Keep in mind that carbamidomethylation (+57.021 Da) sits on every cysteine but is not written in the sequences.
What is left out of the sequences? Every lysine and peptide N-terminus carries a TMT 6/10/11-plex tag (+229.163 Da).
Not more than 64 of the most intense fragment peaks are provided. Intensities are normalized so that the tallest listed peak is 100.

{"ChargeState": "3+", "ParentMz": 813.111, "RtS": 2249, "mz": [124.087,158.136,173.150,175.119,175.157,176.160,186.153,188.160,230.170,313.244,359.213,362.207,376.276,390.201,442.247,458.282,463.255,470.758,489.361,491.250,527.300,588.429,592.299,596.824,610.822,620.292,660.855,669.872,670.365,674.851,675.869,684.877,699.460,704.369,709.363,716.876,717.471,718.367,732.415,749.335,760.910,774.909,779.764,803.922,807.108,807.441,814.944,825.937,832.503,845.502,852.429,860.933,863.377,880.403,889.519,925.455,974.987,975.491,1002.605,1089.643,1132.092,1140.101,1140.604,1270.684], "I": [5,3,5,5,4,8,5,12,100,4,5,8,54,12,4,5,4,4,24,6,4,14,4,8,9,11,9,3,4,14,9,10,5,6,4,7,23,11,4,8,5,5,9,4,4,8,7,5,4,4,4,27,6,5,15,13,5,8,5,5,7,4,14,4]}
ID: CTEENKQSLGDEVLK
Probability correct: 99%
Formula: C95[13C]12H180N23[15N]3O35S | Monoisotopic mass: 2436.3139 Da | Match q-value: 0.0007 | Source protein: Neuroblastoma amplified sequence (Nbas, E9Q411) | Location: 2193-2207 | Taxon: Mus musculus | Measured neutral mass: 2436.311 Da
Labelled peaks: 230.17 [cleaved tag], 362.21 [a1+], 376.28 [y1+], 390.20 [b1+], 463.26 [a2+], 489.36 [y2+], 491.25 [b2+], 588.43 [y3+], 592.30 [a3+], 610.82 [b6++], 620.29 [b3+], 674.85 [b7++], 699.46 [y4-H2O+], 709.36 [b8-H2O++], 717.47 [y4+], 718.37 [b8++], 749.34 [b4+], 774.91 [b9++], 807.11 [prec-H2O+++], 807.44 [prec-NH3+++], 832.50 [y5+], 860.93 [b11++], 863.38 [b5+], 889.52 [y6+], 925.46 [b12++], 974.99 [b13++], 975.49 [b13++ iso1], 1002.61 [y7+], 1089.64 [y8+]

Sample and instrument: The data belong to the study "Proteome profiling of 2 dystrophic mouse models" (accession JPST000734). Source species: Mus musculus. Conditions of this sample: strain: C57BL/6 background; material: tibialis anterior muscle; health: mixed: healthy and Duchenne muscular dystrophy models; time: 16 weeks of age; multiplexed genotypes: wild type, mdx, mdx52 (3 mice each); fraction: IEF fraction 43. The digesting enzyme was trypsin. Measured on Q Exactive (HCD).